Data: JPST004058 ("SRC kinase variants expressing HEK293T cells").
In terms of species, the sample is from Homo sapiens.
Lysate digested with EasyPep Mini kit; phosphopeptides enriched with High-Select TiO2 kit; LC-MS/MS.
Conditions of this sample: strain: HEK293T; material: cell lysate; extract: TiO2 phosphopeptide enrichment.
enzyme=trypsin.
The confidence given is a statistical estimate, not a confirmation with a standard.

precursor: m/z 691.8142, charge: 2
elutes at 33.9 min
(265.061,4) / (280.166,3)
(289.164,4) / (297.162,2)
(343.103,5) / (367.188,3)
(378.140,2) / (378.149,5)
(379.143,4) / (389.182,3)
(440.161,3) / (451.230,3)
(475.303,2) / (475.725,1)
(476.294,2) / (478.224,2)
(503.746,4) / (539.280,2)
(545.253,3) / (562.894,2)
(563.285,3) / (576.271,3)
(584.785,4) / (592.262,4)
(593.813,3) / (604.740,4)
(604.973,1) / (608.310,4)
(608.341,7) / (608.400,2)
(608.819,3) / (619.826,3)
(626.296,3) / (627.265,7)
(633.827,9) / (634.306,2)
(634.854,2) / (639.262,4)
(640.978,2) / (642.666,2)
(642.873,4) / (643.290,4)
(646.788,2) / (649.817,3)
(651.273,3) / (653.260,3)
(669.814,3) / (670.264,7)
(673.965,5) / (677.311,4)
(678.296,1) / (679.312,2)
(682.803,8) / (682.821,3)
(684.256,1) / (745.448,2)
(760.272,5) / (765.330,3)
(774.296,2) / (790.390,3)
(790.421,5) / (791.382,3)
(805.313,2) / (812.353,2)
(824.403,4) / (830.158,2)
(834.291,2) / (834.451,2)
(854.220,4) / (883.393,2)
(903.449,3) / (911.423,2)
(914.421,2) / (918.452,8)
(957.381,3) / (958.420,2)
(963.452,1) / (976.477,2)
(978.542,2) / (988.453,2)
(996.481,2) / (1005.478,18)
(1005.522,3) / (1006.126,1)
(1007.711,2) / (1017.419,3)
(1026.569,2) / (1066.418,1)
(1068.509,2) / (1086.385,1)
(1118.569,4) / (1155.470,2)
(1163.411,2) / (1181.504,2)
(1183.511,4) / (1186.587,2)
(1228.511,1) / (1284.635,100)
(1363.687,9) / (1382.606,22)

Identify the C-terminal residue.
Arginine (R).

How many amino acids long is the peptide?
It contains 11 residues.

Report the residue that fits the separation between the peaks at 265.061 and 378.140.
The two peaks differ by 113.079; this matches leucine or isoleucine (L/I), residue mass 113.084.

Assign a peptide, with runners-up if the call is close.
S[Phospho]PISQLDC[Carbamidomethyl]LNR (prob. 0.99)

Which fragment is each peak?
289.164  y2+
677.311  y5+
790.390  y6+
918.452  y7+
1005.478  y8+
1118.569  y9+
608.310  y10++
265.061  b2+
378.140  b3+
545.253  y4-NH3+
988.453  y8-NH3+
280.166  b3-H3PO4+
608.341  b6-H3PO4+
883.393  b8-H3PO4+
996.481  b9-H3PO4+
682.803  parent-H2O++